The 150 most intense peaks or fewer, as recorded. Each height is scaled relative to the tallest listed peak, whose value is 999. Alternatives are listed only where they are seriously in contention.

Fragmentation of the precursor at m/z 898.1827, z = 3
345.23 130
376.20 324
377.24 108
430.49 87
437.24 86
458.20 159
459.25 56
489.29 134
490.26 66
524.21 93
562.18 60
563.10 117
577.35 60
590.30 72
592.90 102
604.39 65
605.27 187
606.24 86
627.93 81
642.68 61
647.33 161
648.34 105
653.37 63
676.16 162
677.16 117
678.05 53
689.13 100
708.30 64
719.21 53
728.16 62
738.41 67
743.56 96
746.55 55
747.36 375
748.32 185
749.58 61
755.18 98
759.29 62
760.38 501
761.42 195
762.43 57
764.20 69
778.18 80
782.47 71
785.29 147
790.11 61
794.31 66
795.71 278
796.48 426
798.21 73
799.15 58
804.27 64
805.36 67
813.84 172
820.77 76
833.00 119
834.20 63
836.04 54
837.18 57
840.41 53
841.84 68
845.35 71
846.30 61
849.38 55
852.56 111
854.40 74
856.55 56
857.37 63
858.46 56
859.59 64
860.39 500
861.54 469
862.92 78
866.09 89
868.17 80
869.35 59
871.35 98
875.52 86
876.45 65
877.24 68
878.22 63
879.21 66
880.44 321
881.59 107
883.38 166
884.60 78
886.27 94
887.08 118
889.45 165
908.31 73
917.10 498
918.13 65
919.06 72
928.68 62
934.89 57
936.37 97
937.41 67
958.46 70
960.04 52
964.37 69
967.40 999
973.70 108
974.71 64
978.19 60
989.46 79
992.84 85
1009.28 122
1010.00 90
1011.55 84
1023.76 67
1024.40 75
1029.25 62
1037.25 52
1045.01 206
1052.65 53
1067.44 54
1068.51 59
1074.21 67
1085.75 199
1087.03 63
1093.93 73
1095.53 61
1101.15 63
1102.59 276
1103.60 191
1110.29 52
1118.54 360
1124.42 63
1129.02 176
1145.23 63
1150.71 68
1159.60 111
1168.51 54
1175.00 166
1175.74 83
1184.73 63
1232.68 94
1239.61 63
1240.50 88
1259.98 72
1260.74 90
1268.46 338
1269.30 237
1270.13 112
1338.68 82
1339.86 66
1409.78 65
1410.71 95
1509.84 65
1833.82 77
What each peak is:
* 376.20 = y1
* 489.29 = y2
* 590.30 = y3
* 647.33 = y4
* 760.38 = y5
* 875.52 = y6
* 989.46 = y7
* 1102.59 = y8
* 1239.61 = y9
* 1338.68 = y10
* 1409.78 = y11
* 755.18 = y12 2+
* 917.10 = y15 2+
* 973.70 = y16 2+
* 1009.28 = y17 2+
* 1045.01 = y18 2+
* 1118.54 = y19 2+
* 1175.00 = y20 2+
* 345.23 = b1
* 458.20 = b2
* 605.27 = b3
* 747.36 = b5
* 860.39 = b6
* 1184.73 = b9
* 592.90 = b9 2+
* 852.56 = b14 2+
* 967.40 = b16 2+
* 1159.60 = b20 2+
* 1068.51 = b8-NH3
* 577.35 = a3
* 377.24 = y1 isotope
* 459.25 = b2 isotope
* 606.24 = b3 isotope
* 748.32 = b5 isotope
* 761.42 = y5 isotope
* 1103.60 = y8 isotope
* 1339.86 = y10 isotope
What it could be:
1) (tmt)-DLFAALPQVVAVDINDLGTIK(tmt), carrying a sodium ion in place of a proton (+21.982 Da) at an undetermined site [0.90]
Taxon: Homo sapiens

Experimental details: Species sampled: Homo sapiens. Sample conditions: material: cells (streptavidin-enriched proximity-labeled proteins); genotype: doxycycline-inducible AT1R-APEX overexpression; extract: biotin-streptavidin enrichment; method: TMT multiplexed labeling, Orbitrap. The protein sample was treated with trypsin for digestion. Fragmentation type: CID. Fragments were measured at unit resolution, so match them within 0.5 m/z.